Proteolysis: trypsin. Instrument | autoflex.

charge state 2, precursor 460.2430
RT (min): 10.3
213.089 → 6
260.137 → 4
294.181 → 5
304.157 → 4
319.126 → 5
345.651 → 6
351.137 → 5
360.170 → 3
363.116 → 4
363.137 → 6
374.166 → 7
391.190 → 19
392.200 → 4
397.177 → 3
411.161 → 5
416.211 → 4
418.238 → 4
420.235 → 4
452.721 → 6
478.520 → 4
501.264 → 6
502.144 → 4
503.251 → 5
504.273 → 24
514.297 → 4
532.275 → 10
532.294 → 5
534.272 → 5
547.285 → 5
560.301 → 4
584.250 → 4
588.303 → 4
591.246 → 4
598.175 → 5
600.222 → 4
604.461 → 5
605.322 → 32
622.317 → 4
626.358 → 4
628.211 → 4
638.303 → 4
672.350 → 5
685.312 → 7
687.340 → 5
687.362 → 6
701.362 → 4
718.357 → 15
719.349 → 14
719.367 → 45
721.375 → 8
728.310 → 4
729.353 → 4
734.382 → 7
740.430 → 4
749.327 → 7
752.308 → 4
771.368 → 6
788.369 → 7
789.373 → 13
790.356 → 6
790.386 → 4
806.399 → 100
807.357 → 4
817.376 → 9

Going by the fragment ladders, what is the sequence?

Neutral mass 918.471 Da (precursor m/z 460.2430, 2+).

y series | from C-terminus | start H2O + H+ (19.018):
y2 304.157: +285.139 = a mass that would fit E + R, or V + W
y3 391.190: +87.033 = S
y4 504.273: +113.083 = L/I
y5 605.322: +101.049 = T
y6 719.367: +114.045 = N
y7 806.399: +87.032 = S
Whole peptide (MH+) minus the last y ion: 113.08 = L/I

Putting the steps together: LSNTLS[285.139]. This is not a full sequence. L stands for leucine or isoleucine, which have the same mass.

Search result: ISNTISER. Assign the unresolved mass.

The gap of 285.139 is ER, calculated 285.144.
The whole peptide comes to 918.477 Da, against 918.471 measured.

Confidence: 99%
Peak annotations: 304.157 y2, 374.166 y3-NH3, 391.190 y3, 416.211 b4, 504.273 y4, 588.303 y5-NH3, 605.322 y5, 701.362 y6-H2O, 719.367 y6, 789.373 y7-NH3, 806.399 y7